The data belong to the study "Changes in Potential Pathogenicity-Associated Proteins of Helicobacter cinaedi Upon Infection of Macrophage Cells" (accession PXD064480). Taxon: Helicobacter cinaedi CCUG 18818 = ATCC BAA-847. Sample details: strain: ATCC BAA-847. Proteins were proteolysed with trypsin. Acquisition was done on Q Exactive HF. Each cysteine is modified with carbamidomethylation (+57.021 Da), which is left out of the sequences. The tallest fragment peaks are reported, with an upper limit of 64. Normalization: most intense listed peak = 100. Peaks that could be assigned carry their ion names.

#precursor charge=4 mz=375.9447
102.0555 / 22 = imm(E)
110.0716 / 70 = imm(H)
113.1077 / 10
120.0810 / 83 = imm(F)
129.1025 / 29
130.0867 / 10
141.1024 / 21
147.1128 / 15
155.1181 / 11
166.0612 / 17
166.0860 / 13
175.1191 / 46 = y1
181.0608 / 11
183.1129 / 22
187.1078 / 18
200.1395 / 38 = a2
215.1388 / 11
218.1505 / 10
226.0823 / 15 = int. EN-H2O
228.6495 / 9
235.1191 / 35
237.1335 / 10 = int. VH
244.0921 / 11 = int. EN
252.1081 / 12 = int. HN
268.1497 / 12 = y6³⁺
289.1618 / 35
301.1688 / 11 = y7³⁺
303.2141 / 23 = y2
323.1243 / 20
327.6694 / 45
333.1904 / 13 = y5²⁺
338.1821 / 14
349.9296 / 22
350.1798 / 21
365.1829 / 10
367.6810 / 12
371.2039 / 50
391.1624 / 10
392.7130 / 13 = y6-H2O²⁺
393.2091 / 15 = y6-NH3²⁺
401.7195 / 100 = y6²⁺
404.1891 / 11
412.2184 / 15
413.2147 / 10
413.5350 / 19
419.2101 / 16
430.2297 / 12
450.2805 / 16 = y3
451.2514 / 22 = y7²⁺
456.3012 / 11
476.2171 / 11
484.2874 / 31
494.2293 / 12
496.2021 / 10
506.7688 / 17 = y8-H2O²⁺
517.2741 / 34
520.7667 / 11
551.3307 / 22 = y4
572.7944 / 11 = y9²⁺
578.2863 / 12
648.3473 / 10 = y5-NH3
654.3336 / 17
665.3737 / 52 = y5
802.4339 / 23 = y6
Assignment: NLENEVHNTFKR - confident
Mods: none; Monoisotopic mass: 1499.7481 Da; Intensity explained: 48%; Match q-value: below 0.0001; Species: Helicobacter cinaedi; Neutral mass: 1499.750 Da; Residues the ladder does not order: N1-E3, N4-E5
Apparently also in the isolation window: VRDLFEM(ox)AK (3+), giving y1 147.1128, y2 218.1505, y3 365.1829, b3 371.2039, b4 484.2874, y4 494.2293